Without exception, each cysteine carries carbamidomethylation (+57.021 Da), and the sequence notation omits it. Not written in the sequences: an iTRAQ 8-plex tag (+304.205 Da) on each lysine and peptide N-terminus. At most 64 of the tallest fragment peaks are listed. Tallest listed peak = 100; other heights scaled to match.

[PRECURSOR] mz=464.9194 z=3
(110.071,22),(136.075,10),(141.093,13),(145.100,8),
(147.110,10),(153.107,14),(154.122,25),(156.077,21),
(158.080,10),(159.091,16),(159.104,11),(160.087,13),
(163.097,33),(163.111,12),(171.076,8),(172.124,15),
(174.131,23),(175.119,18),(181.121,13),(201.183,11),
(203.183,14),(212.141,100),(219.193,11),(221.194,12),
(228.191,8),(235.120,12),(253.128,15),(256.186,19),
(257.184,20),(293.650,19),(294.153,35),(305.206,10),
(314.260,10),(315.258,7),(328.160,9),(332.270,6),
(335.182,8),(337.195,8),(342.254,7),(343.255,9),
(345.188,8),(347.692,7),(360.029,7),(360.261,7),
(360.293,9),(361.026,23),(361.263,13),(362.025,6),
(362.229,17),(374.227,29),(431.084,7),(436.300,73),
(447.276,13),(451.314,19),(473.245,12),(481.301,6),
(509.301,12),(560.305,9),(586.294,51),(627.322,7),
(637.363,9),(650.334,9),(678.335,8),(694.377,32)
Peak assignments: 175.119: y1 +R, 345.188: y3 +P(+15.99)G, 473.245: y5 +GA, 586.294: y6 +P(+15.99), 293.650: y6²⁺, 362.229: b1 +G, 509.301: b2 +F, 637.363: b3 +Q, 694.377: b4 +G, 328.160: y3-NH3, 481.301: a2
Peptide candidates: {"GFQGLP(+15.99)GAP(+15.99)GR": 0.75, "another sequence or form": 0.25}
Precursor neutral mass: 1391.736 Da

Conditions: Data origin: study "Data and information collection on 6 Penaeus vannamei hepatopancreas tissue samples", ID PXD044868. In terms of species, the sample is from Penaeus vannamei. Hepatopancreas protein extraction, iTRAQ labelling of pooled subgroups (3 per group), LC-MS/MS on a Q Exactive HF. Experimental condition: material: hepatopancreas; treatment: white spot syndrome virus infection; time: 12 h post infection. Cleaved with trypsin. The spectra were recorded on Q Exactive HF.